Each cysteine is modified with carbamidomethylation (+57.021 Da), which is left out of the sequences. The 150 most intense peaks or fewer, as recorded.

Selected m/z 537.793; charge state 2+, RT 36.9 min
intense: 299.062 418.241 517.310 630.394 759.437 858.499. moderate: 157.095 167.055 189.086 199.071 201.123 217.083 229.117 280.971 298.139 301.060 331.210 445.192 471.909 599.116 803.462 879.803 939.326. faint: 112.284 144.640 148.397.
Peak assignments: {"331.21": "y3 +GVR", "418.24": "y4 +S", "517.31": "y5 +V", "630.39": "y6 +I", "759.44": "y7 +E", "858.50": "y8 +V", "217.08": "b2 +DT", "445.19": "b4 +VE", "199.07": "b2-H2O", "298.14": "b3-H2O", "189.09": "a2", "201.12": "int. TV", "229.12": "int. VE"}
First choice: DTVEIVSGVR
Match confidence: 99%
Competing matches: -
Formula: C45H79N13O17 | Theoretical neutral mass: 1073.5717 Da | Precursor neutral mass: 1073.571 Da | Residues the ladder does not order: D1-T2, G8-R10

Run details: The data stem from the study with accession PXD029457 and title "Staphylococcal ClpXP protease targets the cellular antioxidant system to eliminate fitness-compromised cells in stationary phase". Sample source (organism): Staphylococcus aureus. The proteins had been digested by trypsin. Acquisition was done on Orbitrap Fusion Lumos.